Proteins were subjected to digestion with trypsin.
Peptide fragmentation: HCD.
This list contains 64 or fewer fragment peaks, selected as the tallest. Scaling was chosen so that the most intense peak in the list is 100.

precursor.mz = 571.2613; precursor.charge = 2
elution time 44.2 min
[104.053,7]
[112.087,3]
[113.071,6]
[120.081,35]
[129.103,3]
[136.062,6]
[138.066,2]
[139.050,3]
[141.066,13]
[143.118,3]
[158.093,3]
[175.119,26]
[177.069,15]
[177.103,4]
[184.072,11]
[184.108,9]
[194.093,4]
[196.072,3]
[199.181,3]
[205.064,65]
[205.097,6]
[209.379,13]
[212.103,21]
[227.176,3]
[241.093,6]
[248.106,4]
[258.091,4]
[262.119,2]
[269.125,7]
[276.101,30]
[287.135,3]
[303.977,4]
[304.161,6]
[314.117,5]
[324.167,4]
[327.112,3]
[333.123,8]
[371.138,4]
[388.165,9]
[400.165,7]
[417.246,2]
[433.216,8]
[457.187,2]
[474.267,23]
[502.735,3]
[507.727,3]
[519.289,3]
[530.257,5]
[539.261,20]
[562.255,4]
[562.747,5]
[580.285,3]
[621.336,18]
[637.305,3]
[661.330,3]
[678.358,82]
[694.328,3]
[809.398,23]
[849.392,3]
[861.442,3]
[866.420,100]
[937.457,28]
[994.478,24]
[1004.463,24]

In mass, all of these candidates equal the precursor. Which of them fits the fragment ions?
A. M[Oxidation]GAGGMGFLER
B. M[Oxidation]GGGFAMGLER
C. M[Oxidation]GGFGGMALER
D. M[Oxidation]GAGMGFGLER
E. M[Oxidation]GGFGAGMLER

It's D: M[Oxidation]GAGMGFGLER. Matched b and y ion counts: 11 for A, 7 for B, 6 for C, 13 for D and 6 for E.

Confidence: 99%
Labelled peaks:
M immonium 104.05
R-NH3 immonium 112.09
F immonium 120.08
b2-CH4SO 141.07
y1-NH3 158.09
y1 175.12
a2 177.07
GF-CO internal 177.10
b2 205.06
GF internal 205.10
b3-CH4SO 212.10
a3 248.11
b3-H2O 258.09
GFG internal 262.12
b4-CH4SO 269.13
b3 276.10
y2-NH3 287.14
y2 304.16
b4 333.12
b5-CH4SO 400.17
y3 417.25
b6-CH4SO 457.19
y4 474.27
precursor-CH4SO^2+ 539.26
precursor-H2O^2+ 562.26
precursor-NH3^2+ 562.75
y5 621.34
y6-NH3 661.33
y6 678.36
y7 809.40
y8-NH3 849.39
y8 866.42
y9 937.46
y10 994.48